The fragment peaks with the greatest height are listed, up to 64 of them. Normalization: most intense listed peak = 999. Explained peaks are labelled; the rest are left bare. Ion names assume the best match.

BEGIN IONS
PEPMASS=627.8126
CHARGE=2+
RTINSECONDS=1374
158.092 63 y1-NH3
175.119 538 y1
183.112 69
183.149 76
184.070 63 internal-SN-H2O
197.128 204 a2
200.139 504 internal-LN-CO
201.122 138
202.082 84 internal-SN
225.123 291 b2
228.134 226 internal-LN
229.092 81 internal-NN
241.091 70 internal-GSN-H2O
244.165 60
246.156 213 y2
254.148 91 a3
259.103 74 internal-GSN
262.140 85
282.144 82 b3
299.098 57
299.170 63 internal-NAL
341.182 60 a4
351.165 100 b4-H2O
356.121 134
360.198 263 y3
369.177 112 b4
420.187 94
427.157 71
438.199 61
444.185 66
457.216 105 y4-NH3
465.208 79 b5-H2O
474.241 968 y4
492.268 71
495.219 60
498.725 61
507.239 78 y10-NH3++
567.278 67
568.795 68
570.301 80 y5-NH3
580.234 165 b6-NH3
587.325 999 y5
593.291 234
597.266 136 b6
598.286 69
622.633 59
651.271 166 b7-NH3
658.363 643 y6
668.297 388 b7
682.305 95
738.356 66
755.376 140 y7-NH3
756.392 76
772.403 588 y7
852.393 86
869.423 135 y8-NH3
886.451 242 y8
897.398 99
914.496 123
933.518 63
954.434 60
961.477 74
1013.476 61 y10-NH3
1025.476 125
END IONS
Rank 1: [Gln->pyro-Glu]-QLGSNNALNNAR
Confidence: 0.99
Modifications: cyclisation to pyroglutamate on the N-terminus | Molecular formula: C50H83N19O19 | Theoretical neutral mass: 1253.6113 Da | Explained intensity: 77% | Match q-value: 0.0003 | Order taken from the database: Q1-L2

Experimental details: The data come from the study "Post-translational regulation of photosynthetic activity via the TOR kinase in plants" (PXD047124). Sample origin: Nicotiana benthamiana. Sample conditions: material: leaf. Enzyme: trypsin. Setup: Q Exactive, HCD.